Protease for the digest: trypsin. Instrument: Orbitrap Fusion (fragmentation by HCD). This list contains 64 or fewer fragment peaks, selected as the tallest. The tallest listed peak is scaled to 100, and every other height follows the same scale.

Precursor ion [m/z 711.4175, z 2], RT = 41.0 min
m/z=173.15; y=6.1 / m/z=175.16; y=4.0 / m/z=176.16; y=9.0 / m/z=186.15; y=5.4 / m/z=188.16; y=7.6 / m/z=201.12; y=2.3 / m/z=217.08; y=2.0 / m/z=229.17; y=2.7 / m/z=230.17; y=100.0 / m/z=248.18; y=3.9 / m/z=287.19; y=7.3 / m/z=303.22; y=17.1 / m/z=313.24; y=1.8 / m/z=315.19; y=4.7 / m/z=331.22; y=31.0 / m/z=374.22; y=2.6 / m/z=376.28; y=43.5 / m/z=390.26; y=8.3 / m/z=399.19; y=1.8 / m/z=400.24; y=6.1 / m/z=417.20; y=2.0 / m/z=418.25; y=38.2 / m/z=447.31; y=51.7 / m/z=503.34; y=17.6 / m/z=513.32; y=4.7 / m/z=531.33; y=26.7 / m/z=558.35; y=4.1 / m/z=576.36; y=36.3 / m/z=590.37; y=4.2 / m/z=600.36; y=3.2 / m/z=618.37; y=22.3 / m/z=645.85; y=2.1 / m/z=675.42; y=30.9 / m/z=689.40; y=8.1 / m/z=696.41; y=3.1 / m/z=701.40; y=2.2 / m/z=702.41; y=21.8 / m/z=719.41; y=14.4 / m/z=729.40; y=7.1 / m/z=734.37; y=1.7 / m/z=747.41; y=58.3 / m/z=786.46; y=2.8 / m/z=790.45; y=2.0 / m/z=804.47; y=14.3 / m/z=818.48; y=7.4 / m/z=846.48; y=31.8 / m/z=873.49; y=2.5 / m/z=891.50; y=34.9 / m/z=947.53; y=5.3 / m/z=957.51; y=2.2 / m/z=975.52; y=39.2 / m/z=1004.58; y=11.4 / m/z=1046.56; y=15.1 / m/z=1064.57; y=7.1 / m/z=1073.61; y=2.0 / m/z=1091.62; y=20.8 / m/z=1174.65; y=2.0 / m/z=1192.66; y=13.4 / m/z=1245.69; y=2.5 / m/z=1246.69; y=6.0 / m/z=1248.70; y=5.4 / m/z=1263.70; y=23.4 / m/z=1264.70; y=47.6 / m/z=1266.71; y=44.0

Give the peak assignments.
[(376.28, "y1"), (447.31, "y2"), (576.36, "y3"), (675.42, "y4"), (804.47, "y5"), (891.50, "y6"), (1004.58, "y7"), (1091.62, "y8"), (331.22, "b1"), (418.25, "b2"), (531.33, "b3"), (618.37, "b4"), (747.41, "b5"), (846.48, "b6"), (975.52, "b7"), (1046.56, "b8"), (558.35, "y3-H2O"), (786.46, "y5-H2O"), (873.49, "y6-H2O"), (1073.61, "y8-H2O"), (400.24, "b2-H2O"), (513.32, "b3-H2O"), (600.36, "b4-H2O"), (729.40, "b5-H2O"), (957.51, "b7-H2O"), (303.22, "a1"), (390.26, "a2"), (503.34, "a3"), (590.37, "a4"), (719.41, "a5"), (818.48, "a6"), (947.53, "a7"), (702.41, "prec-H2O^2"), (201.12, "SL internal"), (217.08, "SE internal"), (417.20, "SLSE internal"), (230.17, "cleaved tag")]

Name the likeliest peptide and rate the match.
  (tmt)-TSLSEVEAK(tmt)	very strong, 99%

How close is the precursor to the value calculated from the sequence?
theoretical_mz=711.4162; error=+1.8 ppm.

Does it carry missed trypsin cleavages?
None were missed.

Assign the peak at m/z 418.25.
The signal at m/z 418.25 corresponds to b2, namely the first 2 residues (TS), charge 1+.

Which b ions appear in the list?
b1, b2, b3, b4, b5, b6, b7 and b8.